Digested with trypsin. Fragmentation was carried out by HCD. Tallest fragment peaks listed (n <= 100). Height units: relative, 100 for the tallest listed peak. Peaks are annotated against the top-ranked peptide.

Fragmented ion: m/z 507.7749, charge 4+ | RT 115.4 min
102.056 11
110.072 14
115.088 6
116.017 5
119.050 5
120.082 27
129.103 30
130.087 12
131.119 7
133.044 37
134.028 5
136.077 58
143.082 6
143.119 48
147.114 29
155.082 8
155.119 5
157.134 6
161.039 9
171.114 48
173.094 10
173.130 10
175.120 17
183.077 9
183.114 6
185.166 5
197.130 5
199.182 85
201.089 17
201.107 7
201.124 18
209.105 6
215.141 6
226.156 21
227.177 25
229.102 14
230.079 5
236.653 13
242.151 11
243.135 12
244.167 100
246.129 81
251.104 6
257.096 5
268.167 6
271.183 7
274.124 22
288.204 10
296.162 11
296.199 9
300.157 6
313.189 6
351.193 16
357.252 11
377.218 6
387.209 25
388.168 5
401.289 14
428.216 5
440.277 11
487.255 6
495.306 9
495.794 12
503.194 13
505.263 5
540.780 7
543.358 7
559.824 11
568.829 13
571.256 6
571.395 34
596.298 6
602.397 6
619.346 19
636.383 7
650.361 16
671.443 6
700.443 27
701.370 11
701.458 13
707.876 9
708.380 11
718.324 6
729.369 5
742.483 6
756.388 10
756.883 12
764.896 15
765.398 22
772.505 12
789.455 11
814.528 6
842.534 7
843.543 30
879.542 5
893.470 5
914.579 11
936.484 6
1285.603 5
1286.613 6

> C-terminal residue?
K, lysine.

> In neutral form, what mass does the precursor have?
The m/z less the proton mass (1.00728), all multiplied by 4, is 2027.070 Da.

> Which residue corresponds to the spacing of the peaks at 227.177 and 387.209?
A residue mass of 160.031, that of cysteine (C) with carbamidomethylation, matches the observed gap of 160.032.

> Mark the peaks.
y1 (147.114) | y2 (244.167) | y3 (357.252) | y5 (543.358) | y7 (742.483) | y8 (879.542) | y8(2+) (440.277) | y10(2+) (568.829) | y11(2+) (650.361) | y12(2+) (707.876) | y13(2+) (764.896) | b2 (227.177) | b3 (387.209) | b6 (729.369) | y1-H2O (129.103) | y1-NH3 (130.087) | y2-H2O (226.156) | y9-H2O(2+) (495.306) | y9-NH3(2+) (495.794) | y10-H2O(2+) (559.824) | y13-NH3(2+) (756.388) | a2 (199.182) | a6 (701.370) | internal-C[+57.0215]IN (388.168) | internal-C[+57.0215]IND (503.194) | immonium E (102.056) | immonium H (110.072) | immonium C(cam) (133.044) | immonium Y (136.077) | y12(2+)+i (708.380) | y13-NH3(2+)+i (756.883) | y13(2+)+i (765.398)

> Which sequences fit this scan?
LIC[+57.0215]INDYEQHAKSVLPK - 99%

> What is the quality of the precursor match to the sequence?
The deviation from the calculated m/z of 507.7700 is +9.6 ppm.

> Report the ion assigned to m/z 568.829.
The ion observed at m/z 568.829 is y10(2+). It represents the last 10 residues (EQHAKSVLPK), charge 2+.

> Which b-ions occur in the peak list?
b2, b3 and b6.